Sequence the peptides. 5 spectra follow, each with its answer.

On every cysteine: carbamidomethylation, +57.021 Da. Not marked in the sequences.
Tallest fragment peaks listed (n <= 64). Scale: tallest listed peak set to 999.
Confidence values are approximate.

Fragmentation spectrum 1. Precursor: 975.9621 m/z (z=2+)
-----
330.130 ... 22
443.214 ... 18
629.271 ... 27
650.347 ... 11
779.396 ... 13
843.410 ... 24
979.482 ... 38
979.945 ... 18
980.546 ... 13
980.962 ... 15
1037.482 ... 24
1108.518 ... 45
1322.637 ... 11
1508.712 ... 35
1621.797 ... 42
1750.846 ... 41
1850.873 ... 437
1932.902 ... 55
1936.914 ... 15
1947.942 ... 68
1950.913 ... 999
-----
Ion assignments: 650.347 [y5], 779.396 [y6 +E], 1037.482 [y8 +EE], 1108.518 [y9 +A], 1322.637 [y10 +K[+86.0368]], 1508.712 [y12 +DA], 1621.797 [y13 +I], 1750.846 [y14 +E], 330.130 [b3 +AEE], 443.214 [b4 +I], 629.271 [b6 +DA], 843.410 [b7 +K[+86.0368]], 1950.913 [parent]
Possible sequences:
* AEEIDAK[+86.0368]AEEEFNIEK 0.90
Matched intensity: 67%; Order not shown by the fragments: A1-E2, D5-A6, F12-K16

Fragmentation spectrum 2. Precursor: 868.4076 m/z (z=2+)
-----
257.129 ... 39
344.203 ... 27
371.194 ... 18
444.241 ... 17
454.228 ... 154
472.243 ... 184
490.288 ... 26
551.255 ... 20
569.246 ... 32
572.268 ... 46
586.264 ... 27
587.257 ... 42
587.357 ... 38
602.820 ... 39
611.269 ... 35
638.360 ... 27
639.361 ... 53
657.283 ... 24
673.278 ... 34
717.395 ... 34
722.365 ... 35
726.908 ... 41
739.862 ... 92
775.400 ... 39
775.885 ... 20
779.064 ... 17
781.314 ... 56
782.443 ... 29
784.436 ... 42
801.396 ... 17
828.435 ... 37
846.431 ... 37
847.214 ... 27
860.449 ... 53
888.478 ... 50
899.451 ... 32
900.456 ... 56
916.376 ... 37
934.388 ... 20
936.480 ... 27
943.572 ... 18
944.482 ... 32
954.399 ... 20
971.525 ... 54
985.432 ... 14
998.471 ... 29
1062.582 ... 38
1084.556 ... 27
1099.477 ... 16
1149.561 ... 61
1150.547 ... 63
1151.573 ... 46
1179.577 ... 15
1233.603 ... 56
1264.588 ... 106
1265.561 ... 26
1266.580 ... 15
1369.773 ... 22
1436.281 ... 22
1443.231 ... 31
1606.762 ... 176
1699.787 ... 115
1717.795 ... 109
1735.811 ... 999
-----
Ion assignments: 490.288 [y4], 784.436 [y6 +FF], 899.451 [y7 +D], 1149.561 [y9 +SY], 1264.588 [y10 +D], 739.862 [y11^2 +K[+86.0368]], 1606.762 [y13 +GA], 472.243 [b4], 587.257 [b5 +D], 1099.477 [b9], 454.228 [b4-H2O], 569.246 [b5-H2O], 657.283 [b6-NH3], 934.388 [b8-H2O], 1735.811 [parent]
Possible sequences:
* EGAK[+86.0368]DSYDFFTEIK 0.90
Matched intensity: 53%; Species: Mus musculus; Order not shown by the fragments: G2-A3, S6-Y7, T11-K14

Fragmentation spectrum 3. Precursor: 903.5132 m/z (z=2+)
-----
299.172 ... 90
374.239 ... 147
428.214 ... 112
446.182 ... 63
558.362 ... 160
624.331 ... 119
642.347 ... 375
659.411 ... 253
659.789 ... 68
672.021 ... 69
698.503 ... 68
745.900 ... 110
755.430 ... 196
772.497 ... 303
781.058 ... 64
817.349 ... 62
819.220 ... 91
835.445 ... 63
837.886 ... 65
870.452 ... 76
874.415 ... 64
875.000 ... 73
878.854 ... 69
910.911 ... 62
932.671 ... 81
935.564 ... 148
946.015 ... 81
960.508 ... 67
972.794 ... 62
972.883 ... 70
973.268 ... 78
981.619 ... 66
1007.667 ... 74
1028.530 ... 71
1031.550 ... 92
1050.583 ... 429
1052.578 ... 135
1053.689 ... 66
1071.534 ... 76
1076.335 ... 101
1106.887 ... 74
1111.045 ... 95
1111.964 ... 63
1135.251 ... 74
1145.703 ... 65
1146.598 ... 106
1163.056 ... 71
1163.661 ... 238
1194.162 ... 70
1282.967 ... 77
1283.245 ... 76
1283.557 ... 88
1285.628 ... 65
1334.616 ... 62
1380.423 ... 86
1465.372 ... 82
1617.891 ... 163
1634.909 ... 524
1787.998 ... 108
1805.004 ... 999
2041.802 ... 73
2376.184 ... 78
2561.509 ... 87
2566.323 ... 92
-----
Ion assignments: 374.239 [y3 +NIK], 558.362 [y5 +AL], 659.411 [y6 +T], 772.497 [y7 +I], 935.564 [y8 +Y], 1050.583 [y9 +D], 1163.661 [y10 +L], 1634.909 [y13 +QEK[+86.0368]], 299.172 [b3 +GIQ], 428.214 [b4 +E], 642.347 [b5 +K[+86.0368]], 755.430 [b6 +L], 870.452 [b7 +D], 1146.598 [b9 +YI], 624.331 [b10^2 +T], 1617.891 [y13-NH3], 1805.004 [parent]
Possible sequences:
* GIQEK[+86.0368]LDYITALNIK selected as M+1 0.90
Matched intensity: 55%; Species: Mus musculus; Order not shown by the fragments: G1-I2, A11-L12, N13-K15

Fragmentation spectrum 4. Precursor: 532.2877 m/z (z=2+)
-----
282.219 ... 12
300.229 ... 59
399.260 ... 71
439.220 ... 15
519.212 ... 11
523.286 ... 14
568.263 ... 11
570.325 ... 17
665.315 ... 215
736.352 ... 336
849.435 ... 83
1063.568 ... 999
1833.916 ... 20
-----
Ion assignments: 439.220 [y3 +YEK], 568.263 [y4 +E], 665.315 [y5 +P], 736.352 [y6 +A], 849.435 [y7 +L], 399.260 [b3 +K[+86.0368]LA], 300.229 [a2], 523.286 [parent-H2O^2], 1063.568 [parent], 519.212 [internal-PEYE]
Possible sequences:
* K[+86.0368]LAPEYEK 0.90
Matched intensity: 97%; Species: Mus musculus; Order not shown by the fragments: Y6-K8

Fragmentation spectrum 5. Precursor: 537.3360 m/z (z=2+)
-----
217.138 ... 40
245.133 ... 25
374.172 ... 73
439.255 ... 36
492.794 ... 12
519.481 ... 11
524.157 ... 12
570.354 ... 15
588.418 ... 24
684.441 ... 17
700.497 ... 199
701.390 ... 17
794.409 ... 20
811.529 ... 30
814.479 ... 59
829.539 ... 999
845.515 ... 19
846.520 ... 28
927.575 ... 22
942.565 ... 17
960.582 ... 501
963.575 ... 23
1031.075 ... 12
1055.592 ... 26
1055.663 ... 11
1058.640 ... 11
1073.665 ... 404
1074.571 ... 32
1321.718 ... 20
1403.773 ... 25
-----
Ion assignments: 700.497 [y5], 829.539 [y6 +E], 960.582 [y7 +M], 245.133 [b2 +IM], 374.172 [b3 +E], 701.390 [b5 +IK[+86.0368]], 814.479 [b6 +L], 927.575 [b7 +I], 811.529 [y6-H2O], 942.565 [y7-H2O], 217.138 [a2], 1073.665 [parent], 570.354 [internal-EIK[+86.0368]L]
Possible sequences:
* IMEIK[+86.0368]LIK 0.85
Matched intensity: 88%; Species: Mus musculus; Order not shown by the fragments: I4-K5

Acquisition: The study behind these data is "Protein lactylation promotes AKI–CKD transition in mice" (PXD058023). The material is from Mus musculus. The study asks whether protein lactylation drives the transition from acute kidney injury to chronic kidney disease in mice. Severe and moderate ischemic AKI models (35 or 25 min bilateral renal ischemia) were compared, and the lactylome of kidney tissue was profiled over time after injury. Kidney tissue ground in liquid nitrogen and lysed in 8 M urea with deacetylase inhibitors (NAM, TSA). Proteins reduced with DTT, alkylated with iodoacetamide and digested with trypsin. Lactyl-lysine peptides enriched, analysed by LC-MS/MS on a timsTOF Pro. Peptides were generated by digestion with trypsin. Instrument of acquisition: timsTOF Pro. Note that fragments of known charge are reported as if singly charged.